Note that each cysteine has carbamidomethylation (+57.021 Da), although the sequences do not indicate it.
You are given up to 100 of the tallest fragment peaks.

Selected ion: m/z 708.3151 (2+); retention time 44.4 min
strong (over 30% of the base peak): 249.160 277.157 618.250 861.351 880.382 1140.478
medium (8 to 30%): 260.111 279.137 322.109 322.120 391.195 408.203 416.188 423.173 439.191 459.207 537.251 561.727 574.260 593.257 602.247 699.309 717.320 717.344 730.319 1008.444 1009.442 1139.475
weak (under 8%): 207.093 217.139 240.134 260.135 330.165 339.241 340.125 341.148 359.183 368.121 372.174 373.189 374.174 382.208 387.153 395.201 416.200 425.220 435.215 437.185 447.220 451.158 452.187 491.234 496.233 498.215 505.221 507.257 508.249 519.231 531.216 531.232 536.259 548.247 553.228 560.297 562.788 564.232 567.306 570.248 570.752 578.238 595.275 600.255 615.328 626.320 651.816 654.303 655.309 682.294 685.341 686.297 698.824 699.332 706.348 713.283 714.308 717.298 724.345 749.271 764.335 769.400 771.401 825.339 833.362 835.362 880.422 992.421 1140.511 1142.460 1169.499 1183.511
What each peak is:
* 249.160 = a2
* 277.157 = b2
* 279.137 = y2
* 340.125 = int. SDH
* 373.189 = int. IMQ
* 391.195 = int. QYV
* 408.203 = b3
* 416.188 = y3
* 423.173 = int. MQY
* 439.191 = int. VSDH
* 519.231 = b4-17
* 531.216 = y4
* 536.259 = b4
* 561.727 = y9-17(2+)
* 570.248 = y9(2+)
* 570.752 = y9(2+) M+1
* 618.250 = y5
* 682.294 = b5-17
* 699.309 = b5
* 717.320 = y6
* 880.382 = y7
* 1008.444 = y8
* 1139.475 = y9
Match: YIMQYVSDHPY, 0.99
Formula: C66H90N14O19S; Error: -5.0 ppm; Explained intensity: 49%; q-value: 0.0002; Measured neutral mass: 1414.616 Da

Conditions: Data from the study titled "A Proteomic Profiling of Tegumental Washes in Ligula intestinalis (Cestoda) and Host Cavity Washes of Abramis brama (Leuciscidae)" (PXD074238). The study characterises the host–parasite interface between Ligula intestinalis plerocercoids and their fish host, the common bream. Proteomes of tegumental washes from the parasite surface and of body cavity washes from infected and uninfected bream were compared, with each sample run in duplicate. The sample: extract: PBS wash with protease inhibitors. Digestion protease: trypsin. Spectrometer: timsTOF Pro.